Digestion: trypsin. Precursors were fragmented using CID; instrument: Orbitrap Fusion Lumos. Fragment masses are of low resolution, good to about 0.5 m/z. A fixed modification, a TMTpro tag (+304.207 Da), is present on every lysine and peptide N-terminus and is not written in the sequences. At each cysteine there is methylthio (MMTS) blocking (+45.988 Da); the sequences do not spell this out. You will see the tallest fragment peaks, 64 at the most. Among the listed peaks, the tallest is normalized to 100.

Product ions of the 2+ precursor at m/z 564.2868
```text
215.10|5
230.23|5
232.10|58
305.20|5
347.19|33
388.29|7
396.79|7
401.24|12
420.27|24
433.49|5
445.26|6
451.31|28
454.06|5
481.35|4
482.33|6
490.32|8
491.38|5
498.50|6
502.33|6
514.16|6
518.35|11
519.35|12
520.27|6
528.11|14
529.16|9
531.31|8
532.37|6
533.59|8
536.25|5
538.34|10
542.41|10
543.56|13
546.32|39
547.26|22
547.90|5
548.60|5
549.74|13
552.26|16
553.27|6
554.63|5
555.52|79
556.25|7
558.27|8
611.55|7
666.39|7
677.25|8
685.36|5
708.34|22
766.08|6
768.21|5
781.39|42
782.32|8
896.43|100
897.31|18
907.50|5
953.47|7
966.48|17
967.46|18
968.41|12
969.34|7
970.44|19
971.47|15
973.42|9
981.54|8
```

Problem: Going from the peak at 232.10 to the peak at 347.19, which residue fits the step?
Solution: Difference 115.09, in line with aspartate (D) (residue mass 115.03).

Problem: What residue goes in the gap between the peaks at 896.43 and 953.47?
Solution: gap=57.04; residue=glycine (G); residue mass=57.02

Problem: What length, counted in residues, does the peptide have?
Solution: It contains 7 residues.

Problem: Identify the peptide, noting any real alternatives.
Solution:
- DVFDDGR	very high, 98%

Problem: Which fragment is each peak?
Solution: 215.10 y2-NH3 | 232.10 y2 | 305.20 y5^2 | 347.19 y3 | 420.27 b1 | 445.26 y4-NH3 | 519.35 b2 | 520.27 b2 iso1 | 555.52 p-H2O^2 | 666.39 b3 | 708.34 y6 | 781.39 b4 | 782.32 b4 iso1 | 896.43 b5 | 897.31 b5 iso1 | 953.47 b6